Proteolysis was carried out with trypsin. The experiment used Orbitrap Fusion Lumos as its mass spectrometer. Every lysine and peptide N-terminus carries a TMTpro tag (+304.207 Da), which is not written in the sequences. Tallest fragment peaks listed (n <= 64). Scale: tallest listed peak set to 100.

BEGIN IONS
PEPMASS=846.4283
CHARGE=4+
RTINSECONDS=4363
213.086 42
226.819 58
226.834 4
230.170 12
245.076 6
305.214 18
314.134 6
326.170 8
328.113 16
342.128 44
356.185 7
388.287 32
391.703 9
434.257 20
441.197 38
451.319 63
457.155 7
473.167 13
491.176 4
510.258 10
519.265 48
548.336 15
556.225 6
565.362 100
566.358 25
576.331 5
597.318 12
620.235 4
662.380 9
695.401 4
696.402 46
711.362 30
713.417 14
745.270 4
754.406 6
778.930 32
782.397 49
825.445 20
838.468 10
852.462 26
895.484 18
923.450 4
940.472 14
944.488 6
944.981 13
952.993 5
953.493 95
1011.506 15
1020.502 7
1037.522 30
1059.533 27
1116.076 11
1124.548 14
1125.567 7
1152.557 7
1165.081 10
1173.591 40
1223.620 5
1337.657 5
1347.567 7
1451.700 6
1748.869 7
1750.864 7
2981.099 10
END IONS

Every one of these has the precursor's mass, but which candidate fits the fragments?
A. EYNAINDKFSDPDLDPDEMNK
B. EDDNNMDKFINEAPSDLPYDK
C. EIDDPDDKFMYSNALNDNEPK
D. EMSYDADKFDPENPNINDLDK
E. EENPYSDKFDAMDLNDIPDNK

A, sequence EYNAINDKFSDPDLDPDEMNK.

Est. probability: 0.99
Fragment ions: DP internal (213.09), DE internal (245.08), cleaved tag (305.21), PDL internal (326.17), DPD internal (328.11), PDE internal (342.13), b1 (434.26), DPDL internal (441.20), y1 (451.32), DPDE internal (457.16), PDEM internal (473.17), y6-H2O^2+ (510.26), y6^2+ (519.27), y2-NH3 (548.34), y2 (565.36), b2 (597.32), NDK internal (662.38), DKF internal (695.40), y3 (696.40), b3 (711.36), a4 (754.41), b8^2+ (778.93), b4 (782.40), y4 (825.45), b9^2+ (852.46), b5 (895.48), y5-NH3 (923.45), y5 (940.47), b11-H2O^2+ (944.49), b11-NH3^2+ (944.98), b11^2+ (953.49), y6-NH3 (1020.50), y6 (1037.52), b13^2+ (1059.53), b14^2+ (1116.08), b7 (1124.55), y7 (1152.56), b15-NH3^2+ (1165.08), b15^2+ (1173.59)